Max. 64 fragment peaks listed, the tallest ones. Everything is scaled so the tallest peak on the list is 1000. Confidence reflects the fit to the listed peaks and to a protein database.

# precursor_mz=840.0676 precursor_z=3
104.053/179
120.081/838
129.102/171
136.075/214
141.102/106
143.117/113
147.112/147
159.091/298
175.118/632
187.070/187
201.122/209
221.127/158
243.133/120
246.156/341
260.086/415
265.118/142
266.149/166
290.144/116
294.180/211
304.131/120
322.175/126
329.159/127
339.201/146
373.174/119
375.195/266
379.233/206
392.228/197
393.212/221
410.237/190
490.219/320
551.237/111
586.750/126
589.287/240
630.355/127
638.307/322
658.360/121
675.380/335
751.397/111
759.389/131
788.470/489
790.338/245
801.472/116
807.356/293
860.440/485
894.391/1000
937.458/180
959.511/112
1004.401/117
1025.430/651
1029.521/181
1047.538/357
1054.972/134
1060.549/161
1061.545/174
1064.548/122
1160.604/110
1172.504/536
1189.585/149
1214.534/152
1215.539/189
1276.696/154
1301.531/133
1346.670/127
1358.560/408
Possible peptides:
- QPLAPPAISGDLGEFMSW[Dioxidation]VDEAR - probable, 90%
Elemental formula: C111H168N28O37S | Mass error: -1.4 ppm
Fragment ions: y1 (175.118); y2 (246.156); y3 (375.195); y4 (490.219); y5 (589.287); y6 (807.356); y7 (894.391); y8 (1025.430); y9 (1172.504); y9^2 (586.750); y10 (1301.531); y11 (1358.560); y19^2 (1054.972); b3 (339.201); b4 (410.237); b7 (675.380); b8 (788.470); b11 (1047.538); b12 (1160.604); b14 (1346.670); y6-17 (790.338); b3-17 (322.175); b4-18 (392.228); b4-17 (393.212); b7-17 (658.360); b11-18 (1029.521); internal GE (187.070); internal IS (201.122); internal SGD (260.086); internal APP (266.149); internal PLAP (379.233); immonium M (104.053); immonium F (120.081); immonium W (159.091)

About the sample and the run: organism=Marchantia polymorpha. Sample details: run type: fraction series; material: thallus with rhizoids; pooled conditions: Tak-1, Tak-2, Mpfer-1, Mpmri-1; extract: strong cation exchange fractionation; fraction: SCX fraction 8. Enzyme: trypsin. Run on Q Exactive Plus, fragmented with HCD.